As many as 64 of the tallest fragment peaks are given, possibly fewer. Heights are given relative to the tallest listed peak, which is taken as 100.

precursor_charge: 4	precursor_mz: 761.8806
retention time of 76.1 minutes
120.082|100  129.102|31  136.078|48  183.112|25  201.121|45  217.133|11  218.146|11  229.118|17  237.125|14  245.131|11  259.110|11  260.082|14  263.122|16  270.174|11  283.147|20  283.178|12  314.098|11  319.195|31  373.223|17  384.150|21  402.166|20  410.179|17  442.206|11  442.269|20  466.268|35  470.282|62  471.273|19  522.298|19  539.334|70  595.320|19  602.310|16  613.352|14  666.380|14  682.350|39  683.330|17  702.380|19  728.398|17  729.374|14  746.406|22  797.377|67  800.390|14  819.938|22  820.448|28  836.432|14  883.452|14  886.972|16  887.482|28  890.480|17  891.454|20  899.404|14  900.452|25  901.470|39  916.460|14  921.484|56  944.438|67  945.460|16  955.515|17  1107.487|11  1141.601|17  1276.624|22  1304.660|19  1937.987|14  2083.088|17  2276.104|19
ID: EVAPPFKPVIQRPDDTFYFDSEFTAK
Probability correct: 90%
Molecular formula: C143H206N32O42
Error: -1.1 ppm
Source protein: Ribosomal protein S6 kinase (LOC109090455, A0A8C2PPY8)
Position in protein: 330-355
Protein's organism: Cyprinus carpio
Observed mass: 3043.493 Da
Assignments:
218.146 y2
319.195 y3
466.268 y4
595.320 y5
682.350 y6
797.377 y7
944.438 y8
1107.487 y9
2276.104 y19
883.452 y22(3+)
229.118 b2
1937.987 b17
129.102 y1-H2O
836.432 b15-H2O(2+)
886.972 b16-H2O(2+)
2083.088 b18-H2O
201.121 a2
373.223 PFK internal
470.282 PPFK internal
120.082 immonium F
136.078 immonium Y
887.482 b16-H2O(2+) M+1

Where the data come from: Origin (species): Cyprinus carpio. Conditions of this sample: material: skin mucus; treatment: non-exposed control; group: non-exposed control. The protease used was trypsin. Measured on TripleTOF 5600.